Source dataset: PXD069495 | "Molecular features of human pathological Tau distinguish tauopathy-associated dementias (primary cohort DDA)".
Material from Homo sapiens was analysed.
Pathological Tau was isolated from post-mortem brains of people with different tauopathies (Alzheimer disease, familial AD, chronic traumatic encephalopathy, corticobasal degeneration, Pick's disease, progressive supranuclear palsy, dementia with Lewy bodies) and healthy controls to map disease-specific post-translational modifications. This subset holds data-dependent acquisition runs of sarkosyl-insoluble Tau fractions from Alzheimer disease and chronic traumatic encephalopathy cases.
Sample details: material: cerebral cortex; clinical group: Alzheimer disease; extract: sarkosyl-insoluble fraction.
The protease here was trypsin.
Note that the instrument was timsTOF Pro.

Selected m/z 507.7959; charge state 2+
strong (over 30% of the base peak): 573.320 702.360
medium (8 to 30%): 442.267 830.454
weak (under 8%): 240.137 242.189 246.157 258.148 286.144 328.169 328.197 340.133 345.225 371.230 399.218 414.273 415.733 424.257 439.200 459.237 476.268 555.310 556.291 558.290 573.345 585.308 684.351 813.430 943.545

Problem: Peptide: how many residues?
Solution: A total of 9 residues.

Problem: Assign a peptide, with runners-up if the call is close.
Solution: ALKEPMVAR (99%)

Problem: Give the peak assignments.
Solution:
573.320,y5+
702.360,y6+
830.454,y7+
442.267,b4+
684.351,y6-H2O+
556.291,y5-NH3+
424.257,b4-H2O+
476.268,y4+
415.733,y7++
813.430,y7-NH3+
328.169,internal PMV
240.137,internal KE-H2O
345.225,y3+
943.545,y8+
328.197,y3-NH3+
242.189,internal LK
371.230,internal LKE
258.148,internal KE
414.273,a4+
459.237,y4-NH3+
246.157,y2+

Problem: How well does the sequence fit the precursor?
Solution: m/z (calc) = 507.7919; error = +7.9 ppm.

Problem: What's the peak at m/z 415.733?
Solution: m/z 415.733, ion y7++, the last 7 residues (KEPMVAR), charge 2+.